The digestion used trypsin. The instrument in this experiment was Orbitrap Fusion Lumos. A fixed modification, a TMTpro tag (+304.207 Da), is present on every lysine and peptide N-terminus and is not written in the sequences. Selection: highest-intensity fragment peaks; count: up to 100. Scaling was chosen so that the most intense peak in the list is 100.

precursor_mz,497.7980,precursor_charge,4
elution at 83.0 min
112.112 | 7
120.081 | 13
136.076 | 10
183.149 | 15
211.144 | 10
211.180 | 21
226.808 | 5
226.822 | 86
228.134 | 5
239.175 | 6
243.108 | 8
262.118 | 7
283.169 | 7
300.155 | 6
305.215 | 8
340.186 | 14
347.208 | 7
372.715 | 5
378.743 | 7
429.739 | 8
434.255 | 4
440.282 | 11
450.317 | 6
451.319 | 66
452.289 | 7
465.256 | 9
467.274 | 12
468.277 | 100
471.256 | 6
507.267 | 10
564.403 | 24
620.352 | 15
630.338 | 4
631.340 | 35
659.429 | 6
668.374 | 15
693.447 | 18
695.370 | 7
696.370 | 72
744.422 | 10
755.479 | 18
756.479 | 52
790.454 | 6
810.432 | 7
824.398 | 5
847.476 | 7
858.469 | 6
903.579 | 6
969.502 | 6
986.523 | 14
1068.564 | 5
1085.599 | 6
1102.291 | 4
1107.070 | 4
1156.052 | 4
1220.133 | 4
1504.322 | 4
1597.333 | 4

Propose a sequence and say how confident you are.
YYLNAGVPIEIK (confident, 99%)

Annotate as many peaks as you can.
451.319 (y1 +K), 564.403 (y2 +I), 693.447 (y3 +E), 903.579 (y5 +PI), 452.289 (y5++), 468.277 (b1 +Y), 631.340 (b2 +Y), 744.422 (b3 +L), 858.469 (b4 +N), 986.523 (b6 +AG), 1085.599 (b7 +V), 969.502 (b6-NH3), 1068.564 (b7-NH3), 440.282 (a1), 228.134 (int(AGV)), 243.108 (int(NAG)), 340.186 (int(PIE)), 136.076 (immonium Y), 305.215 (tag ion)

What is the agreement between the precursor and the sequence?
The theoretical m/z is 497.7983, which gives an error of -0.5 ppm.

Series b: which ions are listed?
b1, b2, b3, b4, b6 and b7.